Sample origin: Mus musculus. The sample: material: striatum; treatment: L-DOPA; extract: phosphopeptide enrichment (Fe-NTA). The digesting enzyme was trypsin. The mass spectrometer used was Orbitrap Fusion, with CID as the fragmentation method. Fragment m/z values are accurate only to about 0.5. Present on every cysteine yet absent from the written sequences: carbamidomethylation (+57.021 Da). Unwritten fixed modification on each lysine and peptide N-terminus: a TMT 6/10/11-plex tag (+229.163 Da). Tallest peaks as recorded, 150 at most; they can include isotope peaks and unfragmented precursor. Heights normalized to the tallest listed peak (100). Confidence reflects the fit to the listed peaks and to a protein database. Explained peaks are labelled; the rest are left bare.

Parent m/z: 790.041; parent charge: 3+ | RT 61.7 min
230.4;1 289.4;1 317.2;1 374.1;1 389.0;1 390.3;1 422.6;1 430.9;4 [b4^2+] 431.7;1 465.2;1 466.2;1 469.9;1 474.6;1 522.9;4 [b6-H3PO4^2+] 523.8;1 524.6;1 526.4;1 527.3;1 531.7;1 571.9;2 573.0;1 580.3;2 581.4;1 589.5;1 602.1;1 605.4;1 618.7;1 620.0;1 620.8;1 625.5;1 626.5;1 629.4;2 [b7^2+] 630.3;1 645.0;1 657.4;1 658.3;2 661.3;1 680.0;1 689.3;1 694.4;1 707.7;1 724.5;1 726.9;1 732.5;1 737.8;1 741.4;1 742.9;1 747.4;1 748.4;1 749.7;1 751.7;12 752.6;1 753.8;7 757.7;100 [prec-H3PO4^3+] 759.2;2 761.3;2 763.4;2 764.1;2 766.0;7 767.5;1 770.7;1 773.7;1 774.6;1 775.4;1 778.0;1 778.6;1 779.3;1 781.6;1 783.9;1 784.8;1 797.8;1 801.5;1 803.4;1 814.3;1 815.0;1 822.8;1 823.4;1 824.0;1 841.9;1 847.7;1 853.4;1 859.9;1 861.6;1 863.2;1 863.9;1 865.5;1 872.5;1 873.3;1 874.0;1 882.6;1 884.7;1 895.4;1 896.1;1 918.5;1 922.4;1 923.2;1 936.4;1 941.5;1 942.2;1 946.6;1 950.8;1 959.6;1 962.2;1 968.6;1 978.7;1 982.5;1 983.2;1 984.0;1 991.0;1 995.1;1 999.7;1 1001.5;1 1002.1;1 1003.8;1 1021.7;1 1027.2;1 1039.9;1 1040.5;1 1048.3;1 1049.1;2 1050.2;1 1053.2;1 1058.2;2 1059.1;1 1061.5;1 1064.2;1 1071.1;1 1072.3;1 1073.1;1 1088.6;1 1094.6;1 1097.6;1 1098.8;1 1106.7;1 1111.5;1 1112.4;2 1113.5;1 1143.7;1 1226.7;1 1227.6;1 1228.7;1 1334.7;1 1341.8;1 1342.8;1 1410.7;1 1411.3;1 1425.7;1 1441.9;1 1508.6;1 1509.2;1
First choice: SAKDS[Phospho]DDEEEVVHVDR (prob. 80%); else S[Phospho]AKDSDDEEEVVHVDR (prob. 10%)
The doubt is over which residue is modified.
Protein match: Syntaxin-1B (Stx1b, P61264) | Position in protein: 10-25 | Taxon: Mus musculus